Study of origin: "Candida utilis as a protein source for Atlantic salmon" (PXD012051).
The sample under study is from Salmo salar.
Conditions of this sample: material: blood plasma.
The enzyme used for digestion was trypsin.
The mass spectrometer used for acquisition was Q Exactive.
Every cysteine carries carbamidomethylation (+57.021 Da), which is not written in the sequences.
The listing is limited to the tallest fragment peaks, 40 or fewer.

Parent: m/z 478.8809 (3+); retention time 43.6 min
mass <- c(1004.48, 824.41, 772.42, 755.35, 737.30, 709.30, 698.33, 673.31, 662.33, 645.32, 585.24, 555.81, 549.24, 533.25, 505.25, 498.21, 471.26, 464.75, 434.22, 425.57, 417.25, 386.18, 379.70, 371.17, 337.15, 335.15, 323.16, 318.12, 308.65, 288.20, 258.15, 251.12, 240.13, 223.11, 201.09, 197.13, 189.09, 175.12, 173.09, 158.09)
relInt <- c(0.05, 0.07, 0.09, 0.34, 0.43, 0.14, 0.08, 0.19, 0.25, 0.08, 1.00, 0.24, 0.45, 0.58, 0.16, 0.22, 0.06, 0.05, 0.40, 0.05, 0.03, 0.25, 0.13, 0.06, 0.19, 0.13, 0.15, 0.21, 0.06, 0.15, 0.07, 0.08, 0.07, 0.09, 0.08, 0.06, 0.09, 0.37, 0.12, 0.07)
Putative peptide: NRDFM[Oxidation]GLSYCR, 99%
Chemical formula: C59H91N19O19S2; Theoretical neutral mass: 1433.6180 Da; Precursor mass error: +2.0 ppm; Explained intensity: 56%; Bonds covered: 8 of 10; Measured neutral mass: 1433.621 Da; Order not shown by the fragments: N1-D3
Ion assignments: 585.24 y4+, 533.25 b4+, 737.30 b6+, 175.12 y1+, 755.35 y6+, 386.18 b3+, 498.21 y3+, 318.12 y2-NH3+, 505.25 a4+, 709.30 a6+, 335.15 y2+, 698.33 y5+, 158.09 y1-NH3+, 240.13 internal GLS-H2O, 258.15 internal GLS